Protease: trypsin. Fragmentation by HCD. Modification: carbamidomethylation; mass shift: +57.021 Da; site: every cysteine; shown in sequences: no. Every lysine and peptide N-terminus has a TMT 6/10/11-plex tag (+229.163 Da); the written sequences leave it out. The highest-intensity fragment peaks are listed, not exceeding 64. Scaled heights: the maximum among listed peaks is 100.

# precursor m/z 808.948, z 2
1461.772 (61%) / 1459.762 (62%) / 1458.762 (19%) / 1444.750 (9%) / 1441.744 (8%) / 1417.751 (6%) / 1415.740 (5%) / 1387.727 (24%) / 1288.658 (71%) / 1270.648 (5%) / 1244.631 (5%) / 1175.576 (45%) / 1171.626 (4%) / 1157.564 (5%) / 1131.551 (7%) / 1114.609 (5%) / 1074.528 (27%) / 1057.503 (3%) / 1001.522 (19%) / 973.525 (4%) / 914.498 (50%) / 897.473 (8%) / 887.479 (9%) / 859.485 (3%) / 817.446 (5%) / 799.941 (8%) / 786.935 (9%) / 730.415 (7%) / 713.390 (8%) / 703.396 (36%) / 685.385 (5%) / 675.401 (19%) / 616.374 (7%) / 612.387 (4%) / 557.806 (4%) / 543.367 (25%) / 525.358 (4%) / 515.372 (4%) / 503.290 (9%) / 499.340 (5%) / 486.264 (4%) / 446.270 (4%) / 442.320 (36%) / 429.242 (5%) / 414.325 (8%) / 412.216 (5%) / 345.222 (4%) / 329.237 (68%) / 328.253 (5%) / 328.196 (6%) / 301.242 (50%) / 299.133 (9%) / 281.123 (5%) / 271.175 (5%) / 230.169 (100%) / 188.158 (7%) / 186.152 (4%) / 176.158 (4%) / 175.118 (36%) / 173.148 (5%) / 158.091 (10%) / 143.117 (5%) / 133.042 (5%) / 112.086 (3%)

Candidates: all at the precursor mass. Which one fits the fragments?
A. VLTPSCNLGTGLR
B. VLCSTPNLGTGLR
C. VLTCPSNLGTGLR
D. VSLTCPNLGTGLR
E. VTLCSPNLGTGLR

Option C. Matched fragment ions of the b and y series: 16 for A, 14 for B, 19 for C, 12 for D and 16 for E.

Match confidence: confident
Labelled peaks: [(112.086, "imm R-NH3"), (133.042, "imm C(cam)"), (158.091, "y_1-NH3+"), (175.118, "y_1+"), (230.169, "tag ion"), (271.175, "y_2-NH3+"), (281.123, "internal PSN-H2O"), (299.133, "internal PSN"), (301.242, "a_1+"), (328.196, "y_3-NH3+"), (329.237, "b_1+"), (345.222, "y_3+"), (412.216, "internal PSNL"), (414.325, "a_2+"), (429.242, "y_4-NH3+"), (442.320, "b_2+"), (446.270, "y_4+"), (486.264, "y_5-NH3+"), (503.290, "y_5+"), (515.372, "a_3+"), (525.358, "b_3-H2O+"), (543.367, "b_3+"), (616.374, "y_6+"), (675.401, "a_4+"), (685.385, "b_4-H2O+"), (703.396, "b_4+"), (713.390, "y_7-NH3+"), (730.415, "y_7+"), (799.941, "prec-H2O++"), (817.446, "y_8+"), (859.485, "a_6+"), (887.479, "b_6+"), (897.473, "y_9-NH3+"), (914.498, "y_9+"), (973.525, "a_7+"), (1001.522, "b_7+"), (1057.503, "y_10-NH3+"), (1074.528, "y_10+"), (1114.609, "b_8+"), (1157.564, "y_11-H2O+"), (1171.626, "b_9+"), (1175.576, "y_11+"), (1270.648, "y_12-H2O+"), (1288.658, "y_12+")]